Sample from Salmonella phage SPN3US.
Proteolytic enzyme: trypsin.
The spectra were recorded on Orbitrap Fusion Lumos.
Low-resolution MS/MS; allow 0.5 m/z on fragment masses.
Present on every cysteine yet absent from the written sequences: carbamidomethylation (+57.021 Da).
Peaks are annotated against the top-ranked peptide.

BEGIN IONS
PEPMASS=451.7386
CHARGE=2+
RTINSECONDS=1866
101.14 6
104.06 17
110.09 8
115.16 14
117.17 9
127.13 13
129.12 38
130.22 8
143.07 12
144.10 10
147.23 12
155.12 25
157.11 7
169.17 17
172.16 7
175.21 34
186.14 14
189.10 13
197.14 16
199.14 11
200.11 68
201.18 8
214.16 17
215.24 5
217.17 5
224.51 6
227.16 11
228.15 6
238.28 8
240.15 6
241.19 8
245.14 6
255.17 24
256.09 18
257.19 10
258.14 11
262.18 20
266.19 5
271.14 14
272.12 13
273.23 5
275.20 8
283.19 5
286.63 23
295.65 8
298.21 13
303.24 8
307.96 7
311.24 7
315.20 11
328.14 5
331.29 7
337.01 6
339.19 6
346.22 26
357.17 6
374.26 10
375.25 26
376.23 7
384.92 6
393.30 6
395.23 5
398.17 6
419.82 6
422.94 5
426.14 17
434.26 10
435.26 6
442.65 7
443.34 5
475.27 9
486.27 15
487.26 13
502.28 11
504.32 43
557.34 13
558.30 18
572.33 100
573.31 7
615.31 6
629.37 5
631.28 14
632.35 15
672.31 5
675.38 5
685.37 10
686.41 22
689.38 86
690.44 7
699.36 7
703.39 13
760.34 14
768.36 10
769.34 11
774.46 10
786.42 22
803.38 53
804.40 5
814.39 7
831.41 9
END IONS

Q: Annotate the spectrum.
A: 175.21 (y(1)), 262.18 (y(2)), 375.25 (y(3)), 504.32 (y(4)), 632.35 (y(5)), 689.38 (y(6)), 803.38 (y(7)), 214.16 (b(2)), 271.14 (b(3)), 157.11 (y(1)-H2O), 245.14 (y(2)-NH3), 486.27 (y(4)-H2O), 615.31 (y(5)-NH3), 672.31 (y(6)-NH3), 786.42 (y(7)-NH3), 197.14 (b(2)-NH3), 186.14 (a(2)), 376.23 (y(3) 13C), 690.44 (y(6) 13C), 804.40 (y(7) 13C)

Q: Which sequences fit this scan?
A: {"VNGQEISR": "confident"}

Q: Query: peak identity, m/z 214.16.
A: That peak, m/z 214.16, is b(2): the first 2 residues (VN), charge 1+.

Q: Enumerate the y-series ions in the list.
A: y1, y2, y3, y4, y5, y6 and y7.

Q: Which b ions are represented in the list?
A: b2 and b3.

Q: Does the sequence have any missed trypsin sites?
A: No.